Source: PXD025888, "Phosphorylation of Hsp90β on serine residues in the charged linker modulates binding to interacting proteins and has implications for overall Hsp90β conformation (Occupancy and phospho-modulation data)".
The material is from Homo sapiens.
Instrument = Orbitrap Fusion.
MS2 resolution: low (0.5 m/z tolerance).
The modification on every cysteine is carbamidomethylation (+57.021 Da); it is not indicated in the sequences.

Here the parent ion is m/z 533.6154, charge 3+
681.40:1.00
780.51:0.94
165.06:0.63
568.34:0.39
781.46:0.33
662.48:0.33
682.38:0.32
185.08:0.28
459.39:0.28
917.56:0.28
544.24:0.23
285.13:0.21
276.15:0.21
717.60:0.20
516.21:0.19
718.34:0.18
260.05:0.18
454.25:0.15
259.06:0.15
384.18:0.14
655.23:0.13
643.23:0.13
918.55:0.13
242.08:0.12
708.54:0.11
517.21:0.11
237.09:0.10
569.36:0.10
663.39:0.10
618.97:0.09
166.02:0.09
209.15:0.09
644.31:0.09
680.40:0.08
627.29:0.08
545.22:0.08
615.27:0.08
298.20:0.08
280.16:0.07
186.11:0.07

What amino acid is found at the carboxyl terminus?
R = arginine.

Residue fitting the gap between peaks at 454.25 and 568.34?
With a residue mass of 114.04, asparagine (N) matches the gap of 114.09.

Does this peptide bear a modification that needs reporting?
Yes. Modification list: a heavy SILAC label on R14.

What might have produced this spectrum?
FQSGDFHVINGVLR[+10.0083]
Match probability: 0.99
Alternatives: none

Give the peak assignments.
y1 185.08
b2 276.15
y2-H2O 280.16
y2 298.20
y4 454.25
y8^2+ 459.39
b9^2+ 516.21
y5 568.34
y5 M+1 569.36
y11^2+ 618.97
y12^2+ 662.48
y6 681.40
y13-H2O^2+ 717.60
y7 780.51
y7 M+1 781.46
y8 917.56
y8 M+1 918.55

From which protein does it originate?
Exportin-2 (CSE1L, P55060), residues 138 to 151.

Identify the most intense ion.
The annotation at m/z 681.40 is y6, which stands for the last 6 residues (INGVLR), charge 1+.

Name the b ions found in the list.
b2 and b9.

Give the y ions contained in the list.
y1, y2, y4, y5, y6, y7, y8, y11 and y12.